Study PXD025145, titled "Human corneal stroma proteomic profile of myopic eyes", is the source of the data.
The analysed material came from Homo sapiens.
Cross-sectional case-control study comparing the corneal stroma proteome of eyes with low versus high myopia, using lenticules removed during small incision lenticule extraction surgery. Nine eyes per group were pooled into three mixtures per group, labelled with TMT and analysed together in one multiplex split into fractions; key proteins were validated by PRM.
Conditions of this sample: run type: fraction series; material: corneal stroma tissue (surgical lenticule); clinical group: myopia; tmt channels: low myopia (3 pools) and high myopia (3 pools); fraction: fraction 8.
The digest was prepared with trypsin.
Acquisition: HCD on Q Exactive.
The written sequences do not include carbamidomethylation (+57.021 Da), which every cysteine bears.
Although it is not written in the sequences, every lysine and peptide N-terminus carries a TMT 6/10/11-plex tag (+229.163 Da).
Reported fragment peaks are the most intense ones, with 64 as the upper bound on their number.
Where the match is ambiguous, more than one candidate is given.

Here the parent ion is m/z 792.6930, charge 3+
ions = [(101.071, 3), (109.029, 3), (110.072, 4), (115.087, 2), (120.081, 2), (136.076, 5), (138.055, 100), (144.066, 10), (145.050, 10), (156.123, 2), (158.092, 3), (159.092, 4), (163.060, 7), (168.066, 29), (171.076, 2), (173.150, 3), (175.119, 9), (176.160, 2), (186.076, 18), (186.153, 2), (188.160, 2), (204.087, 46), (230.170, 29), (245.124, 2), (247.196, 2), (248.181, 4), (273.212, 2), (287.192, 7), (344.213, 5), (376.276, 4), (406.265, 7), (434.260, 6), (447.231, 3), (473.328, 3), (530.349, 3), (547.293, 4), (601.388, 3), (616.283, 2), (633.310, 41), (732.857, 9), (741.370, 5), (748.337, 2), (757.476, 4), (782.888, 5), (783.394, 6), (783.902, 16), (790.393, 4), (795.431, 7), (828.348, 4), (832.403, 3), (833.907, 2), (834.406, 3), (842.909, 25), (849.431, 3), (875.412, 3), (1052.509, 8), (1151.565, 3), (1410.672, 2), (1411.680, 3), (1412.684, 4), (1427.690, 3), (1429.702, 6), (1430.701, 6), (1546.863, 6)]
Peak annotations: 101.071 = Q immonium, 120.081 = F immonium, 138.055 = HexNAc fragment oxonium, 144.066 = HexNAc fragment oxonium, 158.092 = y_1-NH3, 159.092 = W immonium, 168.066 = HexNAc-2H2O oxonium, 175.119 = y_1, 186.076 = HexNAc-H2O oxonium, 204.087 = HexNAc oxonium, 230.170 = whole tag, 245.124 = y_2-NH3, 344.213 = b_1, 447.231 = y_4, 616.283 = y_5-NH3, 633.310 = y_5, 741.370 = Y0++, 748.337 = y_6, 832.403 = b_6-NH3, 842.909 = Y1++, 849.431 = b_6
Ranked matches:
  N[Glycan:HexNAc2Hex3]FTAADWGQSR with an M+2 precursor [fairly high, 90%]
PTMs: an N-glycan of composition HexNAc2Hex3 on N1 | Formula: C96[13C]4H153N20[15N]O45 | Explained intensity: 64% | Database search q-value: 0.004 | Source protein: Collagen alpha-1(VI) chain (COL6A1, P12109) | Neutral mass: 2375.057 Da (M+2 peak) | Residues whose order the peaks leave open: F2-A5, G8-S10